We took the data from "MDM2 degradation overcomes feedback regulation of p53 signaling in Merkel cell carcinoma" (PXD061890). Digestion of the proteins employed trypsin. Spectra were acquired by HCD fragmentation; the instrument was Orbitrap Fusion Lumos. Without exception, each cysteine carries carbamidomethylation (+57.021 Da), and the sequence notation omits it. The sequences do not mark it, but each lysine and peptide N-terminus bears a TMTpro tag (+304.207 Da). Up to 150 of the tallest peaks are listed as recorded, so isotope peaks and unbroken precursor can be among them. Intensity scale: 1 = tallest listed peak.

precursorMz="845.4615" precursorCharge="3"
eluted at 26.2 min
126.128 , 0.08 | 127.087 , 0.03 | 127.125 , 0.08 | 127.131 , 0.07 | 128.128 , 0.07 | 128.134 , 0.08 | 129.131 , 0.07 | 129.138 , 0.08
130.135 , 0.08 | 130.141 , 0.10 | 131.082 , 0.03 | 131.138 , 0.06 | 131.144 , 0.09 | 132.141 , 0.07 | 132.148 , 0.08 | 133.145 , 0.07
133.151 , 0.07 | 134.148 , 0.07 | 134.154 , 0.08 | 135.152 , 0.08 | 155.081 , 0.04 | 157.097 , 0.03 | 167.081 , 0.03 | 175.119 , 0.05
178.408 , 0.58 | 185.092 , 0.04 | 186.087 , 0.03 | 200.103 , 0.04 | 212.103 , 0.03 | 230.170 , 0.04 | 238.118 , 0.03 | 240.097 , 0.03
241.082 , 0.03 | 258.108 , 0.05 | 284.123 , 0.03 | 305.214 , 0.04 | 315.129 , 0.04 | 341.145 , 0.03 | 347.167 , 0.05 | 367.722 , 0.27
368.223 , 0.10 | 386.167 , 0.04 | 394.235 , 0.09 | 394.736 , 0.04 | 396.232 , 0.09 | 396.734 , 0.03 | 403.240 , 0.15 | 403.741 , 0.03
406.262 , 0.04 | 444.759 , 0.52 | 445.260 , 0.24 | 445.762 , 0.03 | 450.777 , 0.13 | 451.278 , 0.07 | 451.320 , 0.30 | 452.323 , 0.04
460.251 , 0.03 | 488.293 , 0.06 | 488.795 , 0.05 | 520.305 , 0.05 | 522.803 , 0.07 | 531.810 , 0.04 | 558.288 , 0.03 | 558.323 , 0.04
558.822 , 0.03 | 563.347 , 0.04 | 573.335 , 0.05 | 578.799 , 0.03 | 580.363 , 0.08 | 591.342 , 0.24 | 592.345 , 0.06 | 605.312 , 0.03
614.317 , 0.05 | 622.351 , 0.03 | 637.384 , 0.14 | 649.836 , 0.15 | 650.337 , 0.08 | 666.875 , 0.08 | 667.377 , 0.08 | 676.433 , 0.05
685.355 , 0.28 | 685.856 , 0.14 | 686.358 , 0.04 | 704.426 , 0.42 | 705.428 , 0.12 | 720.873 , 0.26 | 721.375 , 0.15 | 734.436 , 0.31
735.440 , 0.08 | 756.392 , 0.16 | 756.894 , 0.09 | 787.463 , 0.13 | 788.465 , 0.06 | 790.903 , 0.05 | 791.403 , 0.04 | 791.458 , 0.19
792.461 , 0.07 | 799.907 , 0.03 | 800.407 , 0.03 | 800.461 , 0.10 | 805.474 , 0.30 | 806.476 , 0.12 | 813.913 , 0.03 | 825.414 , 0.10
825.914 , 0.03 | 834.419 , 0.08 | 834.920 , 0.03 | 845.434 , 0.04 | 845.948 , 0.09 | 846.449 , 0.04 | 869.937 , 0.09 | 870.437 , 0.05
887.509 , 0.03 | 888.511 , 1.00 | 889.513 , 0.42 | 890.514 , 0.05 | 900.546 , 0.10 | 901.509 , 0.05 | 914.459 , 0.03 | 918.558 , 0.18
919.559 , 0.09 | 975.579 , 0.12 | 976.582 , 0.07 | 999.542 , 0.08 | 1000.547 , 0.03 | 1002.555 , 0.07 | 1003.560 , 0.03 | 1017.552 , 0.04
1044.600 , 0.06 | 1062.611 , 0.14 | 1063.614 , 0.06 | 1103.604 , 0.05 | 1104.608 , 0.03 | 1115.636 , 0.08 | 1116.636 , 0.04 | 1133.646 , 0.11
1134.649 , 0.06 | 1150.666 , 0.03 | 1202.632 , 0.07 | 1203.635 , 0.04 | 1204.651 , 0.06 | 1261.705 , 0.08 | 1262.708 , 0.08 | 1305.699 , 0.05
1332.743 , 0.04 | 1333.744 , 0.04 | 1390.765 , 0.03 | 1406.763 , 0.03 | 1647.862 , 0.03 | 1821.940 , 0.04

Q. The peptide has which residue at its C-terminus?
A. Lysine, i.e. K.

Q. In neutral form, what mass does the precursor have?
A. 2533.363 Da [(m/z − 1.00728) × 3].

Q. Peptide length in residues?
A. Length: 20 residues.

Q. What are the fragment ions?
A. 888.511 (y(6)), 444.759 (y(6)++), 704.426 (b(4)), 889.513 (y(6) iso1), 734.436 (y(4)), 805.474 (b(5)), 451.320 (y(1)), 367.722 (y(4)++), 445.260 (y(6)++ iso1), 591.342 (b(3)), 791.458 (y(5)), 918.558 (b(6)), 637.384 (y(3)), 1062.611 (b(8)), 787.463 (b(5)-H2O), 975.579 (b(7)), 806.476 (b(5) iso1), 705.428 (b(4) iso1), 1133.646 (b(9)), 130.141 (reporter ion), 368.223 (y(4)++ iso1), 900.546 (b(6)-H2O), 919.559 (b(6) iso1), 396.232 (y(5)++), 131.144 (reporter ion), 580.363 (y(2)), 132.148 (reporter ion), 129.138 (reporter ion), 127.125 (reporter ion), 135.152 (reporter ion), 1261.705 (b(10)), 126.128 (reporter ion), 1115.636 (b(9)-H2O), 134.154 (reporter ion), 1262.708 (b(10) iso1), 130.135 (reporter ion), 735.440 (y(4) iso1), 999.542 (y(7)-H2O), 128.134 (reporter ion), 127.131 (reporter ion), 132.141 (reporter ion), 129.131 (reporter ion), 134.148 (reporter ion), 133.151 (reporter ion), 976.582 (b(7) iso1), 1202.632 (y(9)), 128.128 (reporter ion), 133.145 (reporter ion), 792.461 (y(5) iso1), 1063.614 (b(8) iso1), 788.465 (b(5)-H2O iso1), 1134.649 (b(9) iso1), 592.345 (b(3) iso1), 131.138 (reporter ion), 1044.600 (b(8)-H2O), 573.335 (b(3)-H2O), 890.514 (y(6) iso2), 676.433 (a(4)), 258.108 (internal QE), 520.305 (b(2)), 200.103 (internal AQ), 563.347 (a(3)), 1017.552 (y(7)), 1203.635 (y(9) iso1), 1332.743 (b(11)), 1116.636 (b(9)-H2O iso1), 305.214 (cleaved tag), 452.323 (y(1) iso1), 386.167 (internal AGQE), 406.262 (b(1)), 155.081 (internal PG), 315.129 (internal GQE), 1333.744 (b(11) iso1), 212.103 (internal GPG), 341.145 (internal GPGE), 284.123 (internal EPG), 186.087 (internal NA), 240.097 (internal QE-H2O), 1000.547 (y(7)-H2O iso1), 799.907 (y(14)-H2O++), 396.734 (y(5)++ iso1), 127.087 (internal PG-CO), 800.407 (y(14)-H2O++ iso1), 445.762 (y(6)++ iso2)

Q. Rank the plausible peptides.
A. TNAITLGSAQAGQEPGPGEK (prob. 0.99)

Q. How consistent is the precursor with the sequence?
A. -0.3 ppm, based on a calculated m/z of 845.4617.

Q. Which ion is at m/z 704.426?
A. m/z 704.426 is labelled b(4), which refers to the first 4 residues (TNAI), charge 1+.

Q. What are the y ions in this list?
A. y1, y2, y3, y4, y5, y6, y7 and y9.